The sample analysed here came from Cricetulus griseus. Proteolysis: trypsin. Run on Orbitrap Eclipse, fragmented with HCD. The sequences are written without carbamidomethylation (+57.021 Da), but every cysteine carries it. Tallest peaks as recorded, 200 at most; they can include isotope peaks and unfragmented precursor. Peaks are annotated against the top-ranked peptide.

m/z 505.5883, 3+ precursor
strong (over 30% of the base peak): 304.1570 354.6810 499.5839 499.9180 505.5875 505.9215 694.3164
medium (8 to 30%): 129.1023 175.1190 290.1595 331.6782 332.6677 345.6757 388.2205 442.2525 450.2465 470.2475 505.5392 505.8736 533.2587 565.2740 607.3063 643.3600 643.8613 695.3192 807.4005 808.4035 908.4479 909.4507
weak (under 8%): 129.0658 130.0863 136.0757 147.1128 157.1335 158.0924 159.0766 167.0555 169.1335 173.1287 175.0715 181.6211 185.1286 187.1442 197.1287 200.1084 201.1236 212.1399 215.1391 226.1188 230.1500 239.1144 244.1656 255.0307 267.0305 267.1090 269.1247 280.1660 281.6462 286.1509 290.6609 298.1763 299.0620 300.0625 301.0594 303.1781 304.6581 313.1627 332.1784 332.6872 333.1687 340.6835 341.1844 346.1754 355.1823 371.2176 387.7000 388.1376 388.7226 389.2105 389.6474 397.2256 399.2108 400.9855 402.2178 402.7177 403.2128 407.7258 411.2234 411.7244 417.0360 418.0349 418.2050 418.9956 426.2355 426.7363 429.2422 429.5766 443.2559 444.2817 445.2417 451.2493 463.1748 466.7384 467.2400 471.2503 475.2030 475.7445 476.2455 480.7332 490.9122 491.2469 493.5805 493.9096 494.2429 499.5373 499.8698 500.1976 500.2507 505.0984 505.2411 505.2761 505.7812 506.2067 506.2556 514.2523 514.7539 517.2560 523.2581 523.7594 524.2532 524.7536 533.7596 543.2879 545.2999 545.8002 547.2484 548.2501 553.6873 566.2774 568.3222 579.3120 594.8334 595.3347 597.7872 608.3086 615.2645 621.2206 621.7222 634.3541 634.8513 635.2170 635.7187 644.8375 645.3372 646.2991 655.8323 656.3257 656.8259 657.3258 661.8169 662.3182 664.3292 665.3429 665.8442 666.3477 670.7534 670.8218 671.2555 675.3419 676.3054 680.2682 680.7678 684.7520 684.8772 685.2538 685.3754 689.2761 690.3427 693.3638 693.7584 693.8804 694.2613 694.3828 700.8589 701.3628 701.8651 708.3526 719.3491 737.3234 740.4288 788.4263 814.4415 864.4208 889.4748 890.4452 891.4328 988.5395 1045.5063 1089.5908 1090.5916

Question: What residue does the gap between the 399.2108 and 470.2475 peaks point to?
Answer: With a residue mass of 71.0371, alanine (A) matches the gap of 71.0367.

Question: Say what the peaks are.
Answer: {"175.1190": "y1", "303.1781": "y2", "450.2465": "y3", "565.2740": "y4", "694.3164": "y5", "807.4005": "y6", "908.4479": "y7", "1045.5063": "y8", "523.2581": "y8^2+", "399.2108": "b3", "200.1084": "b3^2+", "470.2475": "b4", "607.3063": "b5", "304.1570": "b5^2+", "708.3526": "b6", "354.6810": "b6^2+", "411.2234": "b7^2+", "475.7445": "b8^2+", "533.2587": "b9^2+", "670.8218": "b11^2+", "158.0924": "y1-NH3", "286.1509": "y2-NH3", "676.3054": "y5-H2O", "890.4452": "y7-H2O", "514.2523": "y8-H2O^2+", "690.3427": "b6-H2O", "345.6757": "b6-H2O^2+", "402.2178": "b7-H2O^2+", "466.7384": "b8-H2O^2+", "524.2532": "b9-H2O^2+", "597.7872": "b10-H2O^2+", "661.8169": "b11-H2O^2+", "371.2176": "a3", "442.2525": "a4", "579.3120": "a5", "499.5839": "parent-H2O^3+", "505.5875": "parent^3+", "187.1442": "int(TL-CO)", "197.1287": "int(TL-H2O)", "215.1391": "int(TL)", "239.1144": "int(HT)", "304.6581": "b5^2+ isotope", "346.1754": "b6-H2O^2+ isotope", "355.1823": "b6^2+ isotope", "402.7177": "b7-H2O^2+ isotope", "411.7244": "b7^2+ isotope", "443.2559": "a4 isotope", "451.2493": "y3 isotope", "467.2400": "b8-H2O^2+ isotope", "471.2503": "b4 isotope", "476.2455": "b8^2+ isotope", "499.9180": "parent-H2O^3+ isotope", "500.2507": "parent-H2O^3+ 2nd isotope", "505.9215": "parent^3+ isotope", "506.2556": "parent^3+ 2nd isotope", "514.7539": "y8-H2O^2+ isotope", "523.7594": "y8^2+ isotope", "524.7536": "b9-H2O^2+ isotope", "533.7596": "b9^2+ isotope", "566.2774": "y4 isotope", "608.3086": "b5 isotope", "662.3182": "b11-H2O^2+ isotope", "695.3192": "y5 isotope", "808.4035": "y6 isotope", "909.4507": "y7 isotope"}

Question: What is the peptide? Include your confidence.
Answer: RNQAHTLEDFQR
Chance of being right: 0.99

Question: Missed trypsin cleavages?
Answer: 1, after R1.

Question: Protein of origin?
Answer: 3-hydroxyacyl-CoA dehydrogenase type-2 (H671_xg20529, A0A061HXL9), residues 117 to 128; the same sequence is also encoded elsewhere (other genes: 1).

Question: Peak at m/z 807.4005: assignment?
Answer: The ion observed at m/z 807.4005 is y6. It represents the last 6 residues (LEDFQR), charge 1+.

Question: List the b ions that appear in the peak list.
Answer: b3, b4, b5, b6, b7, b8, b9 and b11.